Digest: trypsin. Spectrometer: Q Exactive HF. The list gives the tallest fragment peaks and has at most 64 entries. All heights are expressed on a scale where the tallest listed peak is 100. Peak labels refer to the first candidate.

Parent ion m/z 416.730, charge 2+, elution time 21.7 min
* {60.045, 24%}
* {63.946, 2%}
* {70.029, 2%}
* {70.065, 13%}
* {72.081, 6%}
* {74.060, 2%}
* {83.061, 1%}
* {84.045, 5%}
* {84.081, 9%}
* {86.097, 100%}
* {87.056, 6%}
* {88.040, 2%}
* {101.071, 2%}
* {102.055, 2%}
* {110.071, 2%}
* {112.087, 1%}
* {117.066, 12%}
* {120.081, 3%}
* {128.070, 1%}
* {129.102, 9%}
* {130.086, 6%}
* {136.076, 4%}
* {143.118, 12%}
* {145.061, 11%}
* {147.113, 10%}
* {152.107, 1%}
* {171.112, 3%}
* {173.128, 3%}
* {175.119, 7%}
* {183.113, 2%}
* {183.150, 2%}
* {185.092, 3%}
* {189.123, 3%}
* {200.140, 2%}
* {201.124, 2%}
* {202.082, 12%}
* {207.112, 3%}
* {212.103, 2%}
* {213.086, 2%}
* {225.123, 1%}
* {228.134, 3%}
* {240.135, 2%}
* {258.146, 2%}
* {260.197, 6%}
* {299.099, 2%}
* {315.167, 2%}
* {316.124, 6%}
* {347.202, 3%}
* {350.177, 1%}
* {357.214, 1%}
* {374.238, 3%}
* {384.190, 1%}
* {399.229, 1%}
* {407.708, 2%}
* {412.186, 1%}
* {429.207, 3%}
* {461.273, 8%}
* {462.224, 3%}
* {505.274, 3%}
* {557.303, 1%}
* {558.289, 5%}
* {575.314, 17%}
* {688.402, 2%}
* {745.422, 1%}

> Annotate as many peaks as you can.
imm. L/I at 86.097 | a1 at 60.045 | y5 at 575.314 | int(NS) at 202.082 | a2 at 117.066 | int(GL-CO) at 143.118 | b2 at 145.061 | y1 at 147.113 | imm. K-NH3 at 84.081 | y1-H2O at 129.102 | y4 at 461.273 | int(NSN) at 316.124 | imm. N at 87.056 | y2 at 260.197 | y1-NH3 at 130.086 | y5-NH3 at 558.289 | y3 at 374.238 | int(GL) at 171.112 | int(LN) at 228.134 | int(LNSN) at 429.207 | b3-H2O at 240.135 | int(LNS) at 315.167 | int(LN-CO) at 200.140 | y6 at 688.402 | b3 at 258.146 | y7 at 745.422 | y3-NH3 at 357.214 | y5-H2O at 557.303

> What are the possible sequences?
SGLNSNIK (near certain, 99%)

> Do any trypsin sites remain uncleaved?
No.

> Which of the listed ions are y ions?
y1, y2, y3, y4, y5, y6 and y7.

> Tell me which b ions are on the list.
b2 and b3.

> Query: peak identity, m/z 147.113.
mz=147.113; ion=y1; description=the last residue (K), charge 1+